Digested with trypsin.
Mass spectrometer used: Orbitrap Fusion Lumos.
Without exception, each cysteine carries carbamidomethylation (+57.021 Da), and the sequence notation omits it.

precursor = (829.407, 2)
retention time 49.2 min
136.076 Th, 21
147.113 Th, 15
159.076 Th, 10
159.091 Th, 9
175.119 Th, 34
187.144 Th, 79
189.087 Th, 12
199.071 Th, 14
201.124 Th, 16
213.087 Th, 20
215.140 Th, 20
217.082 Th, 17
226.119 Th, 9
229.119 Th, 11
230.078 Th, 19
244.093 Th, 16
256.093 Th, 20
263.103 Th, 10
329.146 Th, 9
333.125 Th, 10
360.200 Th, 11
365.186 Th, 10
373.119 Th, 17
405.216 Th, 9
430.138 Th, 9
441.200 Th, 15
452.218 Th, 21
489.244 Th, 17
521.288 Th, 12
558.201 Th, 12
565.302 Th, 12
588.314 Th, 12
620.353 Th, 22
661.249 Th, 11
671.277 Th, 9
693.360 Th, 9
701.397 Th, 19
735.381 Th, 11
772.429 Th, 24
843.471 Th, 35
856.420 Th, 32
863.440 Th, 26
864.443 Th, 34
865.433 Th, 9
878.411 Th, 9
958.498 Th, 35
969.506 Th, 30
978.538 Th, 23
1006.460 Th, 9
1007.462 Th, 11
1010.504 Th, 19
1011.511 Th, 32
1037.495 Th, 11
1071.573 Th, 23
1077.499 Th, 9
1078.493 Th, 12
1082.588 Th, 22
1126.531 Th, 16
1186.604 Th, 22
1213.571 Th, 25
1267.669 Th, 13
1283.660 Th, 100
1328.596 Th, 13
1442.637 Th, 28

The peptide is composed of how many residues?
It has 14 residues.

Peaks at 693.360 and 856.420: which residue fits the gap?
Subtraction gives 163.060, which matches the residue mass of tyrosine (Y) (163.063).

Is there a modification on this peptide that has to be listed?
Yes, modified as follows: oxidation on M3.

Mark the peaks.
y(1) 147.113 | y(3) 365.186 | y(4) 452.218 | y(5) 565.302 | y(6) 693.360 | y(7) 856.420 | y(8) 969.506 | y(9) 1082.588 | y(11) 1267.669 | b(2) 244.093 | b(3)-H2O 373.119 | b(4)-H2O 430.138 | b(5)-H2O 558.201 | b(6)-H2O 671.277 | int M[Oxidation]GQ 333.125 | int IYQ 405.216 | immonium Y 136.076

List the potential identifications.
ENM[Oxidation]GQIIYQLSSMK
How sure: 90%
Next best: none in contention

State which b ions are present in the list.
b2.

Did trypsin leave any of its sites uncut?
It has none.

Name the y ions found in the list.
y1, y3, y4, y5, y6, y7, y8, y9 and y11.